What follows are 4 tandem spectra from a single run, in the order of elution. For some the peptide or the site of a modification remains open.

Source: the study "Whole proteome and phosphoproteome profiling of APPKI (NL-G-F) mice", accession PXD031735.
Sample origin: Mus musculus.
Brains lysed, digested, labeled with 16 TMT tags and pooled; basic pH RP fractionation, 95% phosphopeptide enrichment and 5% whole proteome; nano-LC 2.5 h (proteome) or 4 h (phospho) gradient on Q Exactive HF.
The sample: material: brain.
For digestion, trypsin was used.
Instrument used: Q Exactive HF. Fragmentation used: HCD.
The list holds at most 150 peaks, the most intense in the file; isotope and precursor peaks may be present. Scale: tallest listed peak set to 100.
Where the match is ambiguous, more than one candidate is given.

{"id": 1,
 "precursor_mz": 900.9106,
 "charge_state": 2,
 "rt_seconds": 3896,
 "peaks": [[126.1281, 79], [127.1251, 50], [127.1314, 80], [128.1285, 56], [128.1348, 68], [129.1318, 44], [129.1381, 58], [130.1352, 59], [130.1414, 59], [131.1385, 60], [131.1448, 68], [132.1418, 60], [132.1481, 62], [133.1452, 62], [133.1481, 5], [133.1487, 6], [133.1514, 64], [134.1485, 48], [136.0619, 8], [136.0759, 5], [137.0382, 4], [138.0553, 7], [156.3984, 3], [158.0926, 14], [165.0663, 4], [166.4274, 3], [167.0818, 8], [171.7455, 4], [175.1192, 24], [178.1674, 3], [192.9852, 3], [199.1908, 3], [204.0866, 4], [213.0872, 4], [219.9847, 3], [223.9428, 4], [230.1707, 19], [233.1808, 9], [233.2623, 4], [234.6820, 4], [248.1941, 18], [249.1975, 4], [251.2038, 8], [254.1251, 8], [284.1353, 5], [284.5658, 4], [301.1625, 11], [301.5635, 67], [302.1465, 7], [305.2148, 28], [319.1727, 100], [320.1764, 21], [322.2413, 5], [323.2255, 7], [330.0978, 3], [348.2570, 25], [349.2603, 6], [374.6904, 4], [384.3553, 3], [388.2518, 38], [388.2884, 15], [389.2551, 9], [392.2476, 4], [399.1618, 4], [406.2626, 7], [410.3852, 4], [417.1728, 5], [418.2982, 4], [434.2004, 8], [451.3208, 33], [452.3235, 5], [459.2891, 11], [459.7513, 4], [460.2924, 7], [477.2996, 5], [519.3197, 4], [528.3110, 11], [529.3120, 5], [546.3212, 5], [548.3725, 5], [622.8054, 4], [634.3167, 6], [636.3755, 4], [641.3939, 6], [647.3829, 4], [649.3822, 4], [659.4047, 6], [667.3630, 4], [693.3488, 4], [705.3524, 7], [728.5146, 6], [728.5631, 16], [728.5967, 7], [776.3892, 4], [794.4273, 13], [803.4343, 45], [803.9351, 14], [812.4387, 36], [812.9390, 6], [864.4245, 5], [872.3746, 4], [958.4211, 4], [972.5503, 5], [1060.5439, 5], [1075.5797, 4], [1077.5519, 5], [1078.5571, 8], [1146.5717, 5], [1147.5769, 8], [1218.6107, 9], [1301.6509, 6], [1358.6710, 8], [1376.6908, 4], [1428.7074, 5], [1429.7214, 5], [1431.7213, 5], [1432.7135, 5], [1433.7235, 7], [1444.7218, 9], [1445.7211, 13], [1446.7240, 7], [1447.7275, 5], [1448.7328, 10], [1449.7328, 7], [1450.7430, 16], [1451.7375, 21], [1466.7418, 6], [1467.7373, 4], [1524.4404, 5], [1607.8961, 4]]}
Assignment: (tmtpro)-TAS(ph)LTS(ph)AASIDGSR - toss-up, 55%; else (tmtpro)-TAS(ph)LT(ph)SAASIDGSR - long shot, 30%; else (tmtpro)-T(ph)ASLTS(ph)AASIDGSR - long shot, 5%
The site of the modification is ambiguous.
Ions assigned under the best match: 319.17 y3, 127.13 tag reporter, 126.13 tag reporter, 131.14 tag reporter, 128.13 tag reporter, 133.15 tag reporter, 133.15 tag reporter, 132.15 tag reporter, 132.14 tag reporter, 131.14 tag reporter, 130.14 tag reporter, 130.14 tag reporter, 129.14 tag reporter, 128.13 tag reporter, 127.13 tag reporter, 134.15 tag reporter, 129.13 tag reporter, 305.21 tag ion, 175.12 y1, 320.18 y3 isotope, 158.09 y1-NH3, 459.29 b2-H2O, 301.16 y3-H2O, 434.20 y4, 406.26 b1, 302.15 y3-NH3, 460.29 b2-H2O isotope, 705.35 y7, 133.15 tag reporter, 659.40 b4-H3PO4, 634.32 y6, 546.32 b3-H3PO4, 477.30 b2, 133.15 tag reporter, 417.17 y4-NH3, 776.39 y8

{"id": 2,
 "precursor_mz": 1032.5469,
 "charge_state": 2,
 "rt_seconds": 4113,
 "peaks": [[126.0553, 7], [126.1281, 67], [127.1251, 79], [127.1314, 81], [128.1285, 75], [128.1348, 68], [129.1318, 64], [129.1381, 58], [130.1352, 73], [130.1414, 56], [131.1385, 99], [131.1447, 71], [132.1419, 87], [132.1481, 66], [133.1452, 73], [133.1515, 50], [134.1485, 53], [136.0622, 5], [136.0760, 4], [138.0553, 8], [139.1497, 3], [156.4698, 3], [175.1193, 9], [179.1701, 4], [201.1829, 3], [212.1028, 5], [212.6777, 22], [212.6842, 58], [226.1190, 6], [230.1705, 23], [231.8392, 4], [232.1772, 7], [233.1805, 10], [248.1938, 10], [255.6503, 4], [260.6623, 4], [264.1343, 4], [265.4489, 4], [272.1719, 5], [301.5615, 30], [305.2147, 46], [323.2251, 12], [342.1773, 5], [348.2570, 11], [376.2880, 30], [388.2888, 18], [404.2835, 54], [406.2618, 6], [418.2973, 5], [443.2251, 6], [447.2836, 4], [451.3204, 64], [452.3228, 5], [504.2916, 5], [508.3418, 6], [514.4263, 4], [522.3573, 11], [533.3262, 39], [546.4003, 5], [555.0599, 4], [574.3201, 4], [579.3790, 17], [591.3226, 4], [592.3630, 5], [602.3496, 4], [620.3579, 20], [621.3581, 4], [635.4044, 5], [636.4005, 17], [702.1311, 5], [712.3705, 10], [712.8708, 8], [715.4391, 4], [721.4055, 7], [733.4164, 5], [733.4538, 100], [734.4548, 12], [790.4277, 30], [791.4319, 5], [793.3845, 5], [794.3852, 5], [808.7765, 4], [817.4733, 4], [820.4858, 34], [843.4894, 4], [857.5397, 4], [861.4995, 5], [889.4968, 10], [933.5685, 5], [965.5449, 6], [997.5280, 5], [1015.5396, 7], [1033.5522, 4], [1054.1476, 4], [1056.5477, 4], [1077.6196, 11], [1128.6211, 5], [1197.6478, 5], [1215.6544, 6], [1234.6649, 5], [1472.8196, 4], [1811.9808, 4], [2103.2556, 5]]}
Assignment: (tmtpro)-VESTS(ph)VGSISPGGAK(tmtpro) - very likely, 95%
Ions assigned: 733.45 y5, 131.14 tag reporter, 132.14 tag reporter, 127.13 tag reporter, 127.13 tag reporter, 128.13 tag reporter, 130.14 tag reporter, 133.15 tag reporter, 131.14 tag reporter, 128.13 tag reporter, 126.13 tag reporter, 132.15 tag reporter, 451.32 y1, 129.13 tag reporter, 129.14 tag reporter, 130.14 tag reporter, 404.28 b1, 134.15 tag reporter, 133.15 tag reporter, 305.21 tag ion, 533.33 b2, 820.49 y6, 376.29 a1, 790.43 b5-H3PO4, 620.36 b3, 636.40 y4, 579.38 y3, 734.45 y5 isotope, 522.36 y2, 1077.62 y9, 889.50 b6-H3PO4, 721.41 b4, 791.43 b5-H3PO4 isotope, 933.57 y7, 592.36 a3, 452.32 y1 isotope, 212.10 int. PGG, 602.35 b3-H2O, 621.36 b3 isotope

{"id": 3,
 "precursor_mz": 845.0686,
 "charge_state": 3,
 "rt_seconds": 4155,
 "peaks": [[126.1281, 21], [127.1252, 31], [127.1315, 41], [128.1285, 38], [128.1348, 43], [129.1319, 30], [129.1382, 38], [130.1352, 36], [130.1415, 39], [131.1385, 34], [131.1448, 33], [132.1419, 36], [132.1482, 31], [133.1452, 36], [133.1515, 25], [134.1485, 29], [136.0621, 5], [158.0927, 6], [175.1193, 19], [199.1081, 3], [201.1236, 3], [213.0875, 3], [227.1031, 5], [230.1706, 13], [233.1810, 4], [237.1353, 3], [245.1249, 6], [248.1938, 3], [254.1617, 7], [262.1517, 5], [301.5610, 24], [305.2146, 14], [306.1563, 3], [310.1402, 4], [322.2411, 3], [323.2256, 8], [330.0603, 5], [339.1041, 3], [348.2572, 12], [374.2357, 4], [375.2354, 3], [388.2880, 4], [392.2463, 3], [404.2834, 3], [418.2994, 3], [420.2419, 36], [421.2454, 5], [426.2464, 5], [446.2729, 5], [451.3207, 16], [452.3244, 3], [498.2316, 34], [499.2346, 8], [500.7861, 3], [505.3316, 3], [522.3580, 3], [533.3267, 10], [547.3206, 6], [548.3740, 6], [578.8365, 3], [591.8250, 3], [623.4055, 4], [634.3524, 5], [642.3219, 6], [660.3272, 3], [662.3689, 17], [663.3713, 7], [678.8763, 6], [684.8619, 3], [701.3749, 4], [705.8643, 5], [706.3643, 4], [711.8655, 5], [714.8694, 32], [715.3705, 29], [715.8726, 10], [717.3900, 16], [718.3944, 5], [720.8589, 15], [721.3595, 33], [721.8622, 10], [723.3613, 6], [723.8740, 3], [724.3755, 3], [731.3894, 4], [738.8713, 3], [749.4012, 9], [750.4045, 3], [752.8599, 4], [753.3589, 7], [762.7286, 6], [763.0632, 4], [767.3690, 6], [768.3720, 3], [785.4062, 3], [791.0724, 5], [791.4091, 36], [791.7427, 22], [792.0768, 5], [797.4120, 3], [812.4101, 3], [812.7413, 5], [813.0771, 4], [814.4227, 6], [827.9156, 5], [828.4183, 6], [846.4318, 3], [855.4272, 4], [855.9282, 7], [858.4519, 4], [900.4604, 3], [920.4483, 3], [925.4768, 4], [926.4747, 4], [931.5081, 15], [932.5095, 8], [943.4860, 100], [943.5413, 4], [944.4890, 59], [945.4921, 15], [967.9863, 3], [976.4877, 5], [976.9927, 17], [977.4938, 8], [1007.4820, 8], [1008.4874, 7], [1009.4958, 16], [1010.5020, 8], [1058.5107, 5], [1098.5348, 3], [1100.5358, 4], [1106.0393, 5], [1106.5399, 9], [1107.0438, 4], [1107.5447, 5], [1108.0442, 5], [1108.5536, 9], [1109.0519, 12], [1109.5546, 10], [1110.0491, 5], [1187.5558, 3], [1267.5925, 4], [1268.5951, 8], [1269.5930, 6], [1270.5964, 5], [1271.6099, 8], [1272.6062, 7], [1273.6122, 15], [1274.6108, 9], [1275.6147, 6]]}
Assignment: (tmtpro)-DLESLS(ph)PREDPEM(ox)STALSR - near certain, 98%
Ions assigned: 943.49 y9-CH4SO, 944.49 y9-CH4SO isotope, 128.13 tag reporter, 127.13 tag reporter, 130.14 tag reporter, 129.14 tag reporter, 128.13 tag reporter, 133.15 tag reporter, 130.14 tag reporter, 132.14 tag reporter, 420.24 b1, 131.14 tag reporter, 498.23 int. PRED, 131.14 tag reporter, 714.87 b10-H3PO4++, 127.13 tag reporter, 132.15 tag reporter, 129.13 tag reporter, 715.37 b10-H3PO4++ isotope, 134.15 tag reporter, 133.15 tag reporter, 126.13 tag reporter, 175.12 y1, 662.37 b3, 717.39 y7-CH4SO, 720.86 y13-CH4SO++, 945.49 y9-CH4SO 2nd isotope, 931.51 b6-H3PO4, 305.21 tag ion, 715.87 b10-H3PO4++ 2nd isotope, 533.33 b2, 749.40 b4, 932.51 b6-H3PO4 isotope, 499.23 int. PRED isotope, 1007.48 y9, 1008.49 y9 isotope, 753.36 y13++ isotope, 663.37 b3 isotope, 245.12 y2-NH3, 158.09 y1-NH3, 547.32 y5, 828.42 b12-H3PO4++ isotope, 634.35 y6, 718.39 y7-CH4SO isotope, 827.92 b12-H3PO4++, 446.27 y4, 1058.51 y10-CH4SO, 421.25 b1 isotope, 812.74 prec-H3PO4+++ isotope, 262.15 y2, 731.39 b4-H2O, 752.86 y13++, 813.08 prec-H3PO4+++ 2nd isotope, 846.43 y8-CH4SO, 750.40 b4 isotope, 812.41 prec-H3PO4+++, 505.33 a2, 1187.56 y11-CH4SO, 392.25 a1

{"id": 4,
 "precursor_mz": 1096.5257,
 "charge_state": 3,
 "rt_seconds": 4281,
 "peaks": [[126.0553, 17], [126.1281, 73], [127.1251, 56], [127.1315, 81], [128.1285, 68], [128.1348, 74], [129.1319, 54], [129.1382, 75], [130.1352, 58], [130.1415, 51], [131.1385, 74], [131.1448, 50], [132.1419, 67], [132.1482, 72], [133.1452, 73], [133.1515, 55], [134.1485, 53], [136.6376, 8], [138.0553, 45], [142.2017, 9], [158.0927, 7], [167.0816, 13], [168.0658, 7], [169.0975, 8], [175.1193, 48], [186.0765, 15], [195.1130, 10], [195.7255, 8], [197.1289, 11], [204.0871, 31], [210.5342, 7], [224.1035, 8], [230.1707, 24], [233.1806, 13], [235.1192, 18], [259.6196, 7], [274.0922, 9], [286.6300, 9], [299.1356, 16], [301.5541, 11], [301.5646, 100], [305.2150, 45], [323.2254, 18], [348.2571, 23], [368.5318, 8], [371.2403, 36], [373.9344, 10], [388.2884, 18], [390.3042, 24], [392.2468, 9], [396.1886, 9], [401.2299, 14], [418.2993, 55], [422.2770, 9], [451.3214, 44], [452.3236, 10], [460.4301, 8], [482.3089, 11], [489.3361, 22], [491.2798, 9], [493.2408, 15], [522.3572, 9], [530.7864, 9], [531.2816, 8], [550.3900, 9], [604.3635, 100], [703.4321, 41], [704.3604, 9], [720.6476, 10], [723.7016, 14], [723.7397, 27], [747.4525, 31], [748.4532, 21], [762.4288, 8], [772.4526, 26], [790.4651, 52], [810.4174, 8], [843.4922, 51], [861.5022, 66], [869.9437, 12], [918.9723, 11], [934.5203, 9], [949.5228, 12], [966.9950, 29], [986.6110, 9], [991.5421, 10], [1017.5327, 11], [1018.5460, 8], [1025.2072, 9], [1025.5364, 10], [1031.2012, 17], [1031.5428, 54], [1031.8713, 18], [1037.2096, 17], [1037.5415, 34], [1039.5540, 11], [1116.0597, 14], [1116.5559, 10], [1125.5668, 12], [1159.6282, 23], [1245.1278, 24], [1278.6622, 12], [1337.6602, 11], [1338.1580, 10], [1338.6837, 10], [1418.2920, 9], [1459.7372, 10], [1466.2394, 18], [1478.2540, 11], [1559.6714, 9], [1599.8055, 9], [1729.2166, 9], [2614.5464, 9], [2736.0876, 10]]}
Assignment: (tmtpro)-LADVSAPSGGPPPPHS(ph)PYSGPPSRGS(ph)PVR - toss-up, 60%; else (tmtpro)-LADVSAPSGGPPPPHS(ph)PYSGPPS(ph)RGSPVR - long shot, 15%; else (tmtpro)-LADVSAPSGGPPPPHSPYS(ph)GPPSRGS(ph)PVR - long shot, 5%
The site of the modification is ambiguous.
Ions assigned under the best match: 604.36 b3, 127.13 tag reporter, 129.14 tag reporter, 128.13 tag reporter, 131.14 tag reporter, 133.15 tag reporter, 126.13 tag reporter, 132.15 tag reporter, 128.13 tag reporter, 132.14 tag reporter, 861.50 b6, 130.14 tag reporter, 127.13 tag reporter, 418.30 b1, 133.15 tag reporter, 129.13 tag reporter, 134.15 tag reporter, 790.47 b5, 130.14 tag reporter, 843.49 b6-H2O, 131.14 tag reporter, 175.12 y1, 305.22 tag ion, 703.43 b4, 371.24 y3, 772.45 b5-H2O, 390.30 a1, 1159.63 b10, 489.34 b2, 299.14 int. PSGG, 493.24 int. PSGGPP, 991.54 y10-H3PO4, 1338.68 y13-H3PO4, 934.52 y9-H3PO4, 396.19 int. PSGGP, 158.09 y1-NH3